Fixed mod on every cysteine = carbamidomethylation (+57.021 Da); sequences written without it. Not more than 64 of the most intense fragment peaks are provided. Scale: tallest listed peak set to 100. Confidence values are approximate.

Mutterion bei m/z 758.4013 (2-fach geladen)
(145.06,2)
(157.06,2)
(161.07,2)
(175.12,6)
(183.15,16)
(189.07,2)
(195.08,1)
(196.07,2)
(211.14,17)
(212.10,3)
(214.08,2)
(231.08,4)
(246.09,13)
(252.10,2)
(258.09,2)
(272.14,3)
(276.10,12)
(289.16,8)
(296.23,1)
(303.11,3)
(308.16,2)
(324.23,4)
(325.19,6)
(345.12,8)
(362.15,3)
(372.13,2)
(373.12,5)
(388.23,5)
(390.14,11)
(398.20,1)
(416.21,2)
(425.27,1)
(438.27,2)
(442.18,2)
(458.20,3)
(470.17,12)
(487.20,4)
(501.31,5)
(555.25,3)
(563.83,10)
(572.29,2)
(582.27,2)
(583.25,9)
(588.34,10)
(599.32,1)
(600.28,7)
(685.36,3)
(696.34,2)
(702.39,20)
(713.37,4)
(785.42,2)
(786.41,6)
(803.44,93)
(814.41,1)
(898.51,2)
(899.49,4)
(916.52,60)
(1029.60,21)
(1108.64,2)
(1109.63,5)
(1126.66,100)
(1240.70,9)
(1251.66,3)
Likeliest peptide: SGMNPLITNSLVNR, very strong
Modified residues: none
Calculated monoisotopic mass: 1514.7875 Da
Mass error: +0.4 ppm
Cleavages seen: 12 of 13
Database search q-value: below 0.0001
Precursor neutral mass: 1514.788 Da
Residues the ladder does not order: S1-G2
Fragment matches: {"1126.66": "y_10", "803.44": "y_7", "916.52": "y_8", "1029.60": "y_9", "702.39": "y_6", "211.14": "int. PL", "183.15": "int. PL-CO", "246.09": "int. MN", "470.17": "b_5-NH3", "276.10": "b_3", "390.14": "b_4", "563.83": "y_10^2", "588.34": "y_5", "583.25": "b_6-NH3", "1240.70": "y_11", "289.16": "y_2", "600.28": "b_6", "325.19": "int. NPL", "175.12": "y_1", "786.41": "y_7-NH3", "388.23": "y_3", "373.12": "b_4-NH3", "1109.63": "y_10-NH3", "501.31": "y_4", "324.23": "int. PLI", "487.20": "b_5", "899.49": "y_8-NH3", "713.37": "b_7", "303.11": "int. GMN", "212.10": "int. NP", "685.36": "y_6-NH3", "272.14": "y_2-NH3", "362.15": "a_4", "258.09": "b_3-H2O", "785.42": "y_7-H2O", "696.34": "b_7-NH3", "438.27": "int. NPLI", "189.07": "int. GM", "572.29": "a_6", "582.27": "b_6-H2O", "372.13": "b_4-H2O", "898.51": "y_8-H2O", "1108.64": "y_10-H2O", "161.07": "int. GM-CO", "416.21": "int. ITNS", "145.06": "b_2", "814.41": "b_8"}

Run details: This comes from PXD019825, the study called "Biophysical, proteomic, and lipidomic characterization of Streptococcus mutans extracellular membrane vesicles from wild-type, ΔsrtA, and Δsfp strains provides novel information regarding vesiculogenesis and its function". The sample derives from Streptococcus mutans serotype C. The sample: material: cytoplasmic membrane; medium: Terleckyj defined medium; genotype: srtA deletion. Proteins were cut into peptides with trypsin. Tandem mass spectra were obtained on Q Exactive HF.